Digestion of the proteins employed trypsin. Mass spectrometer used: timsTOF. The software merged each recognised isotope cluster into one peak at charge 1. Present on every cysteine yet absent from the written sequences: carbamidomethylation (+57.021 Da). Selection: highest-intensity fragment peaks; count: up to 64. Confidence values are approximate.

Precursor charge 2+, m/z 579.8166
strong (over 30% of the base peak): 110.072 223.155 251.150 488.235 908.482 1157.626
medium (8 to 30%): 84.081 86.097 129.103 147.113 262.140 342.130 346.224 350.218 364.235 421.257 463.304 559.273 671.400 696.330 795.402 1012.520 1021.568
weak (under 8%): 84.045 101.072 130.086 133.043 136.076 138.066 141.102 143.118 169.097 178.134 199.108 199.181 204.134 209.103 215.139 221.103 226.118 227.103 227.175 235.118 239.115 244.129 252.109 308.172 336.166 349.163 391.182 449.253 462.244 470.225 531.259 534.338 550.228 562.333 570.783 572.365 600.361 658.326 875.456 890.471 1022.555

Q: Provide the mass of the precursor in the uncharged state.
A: 1157.619 Da [(m/z − 1.00728) × 2].

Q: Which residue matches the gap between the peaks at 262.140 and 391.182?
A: Gap 129.042: glutamate (E), residue mass 129.043.

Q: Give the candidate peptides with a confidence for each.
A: HLLVHAPEDK [0.99]

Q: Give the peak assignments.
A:
mz,ion
147.113,y1
262.140,y2
391.182,y3
488.235,y4
559.273,y5
696.330,y6
795.402,y7
908.482,y8
1021.568,y9
251.150,b2
364.235,b3
463.304,b4
600.361,b5
671.400,b6
449.253,b8^2
1012.520,b9
129.103,y1-18
130.086,y1-17
244.129,y2-18
470.225,y4-18
890.471,y8-18
346.224,b3-18
223.155,a2
572.365,a5
141.102,int. AP-28
169.097,int. AP
199.108,int. PE-28
199.181,int. LL-28
209.103,int. HA
227.103,int. PE
227.175,int. LL
308.172,int. VHA
342.130,int. PED
350.218,int. LVH
421.257,int. LVHA
84.045,Imm-E-18
84.081,Imm-K-17
86.097,Imm-L/I
110.072,Imm-H

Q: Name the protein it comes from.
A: ATP-citrate synthase (Acly, Q91V92), residues 168 to 177.

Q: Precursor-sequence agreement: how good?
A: Expected m/z 579.8169; deviation -0.6 ppm.

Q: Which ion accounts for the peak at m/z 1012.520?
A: m/z 1012.520 is assigned as b9, that is, the first 9 residues (HLLVHAPED), charge 1+.

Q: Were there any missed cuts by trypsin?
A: None were missed.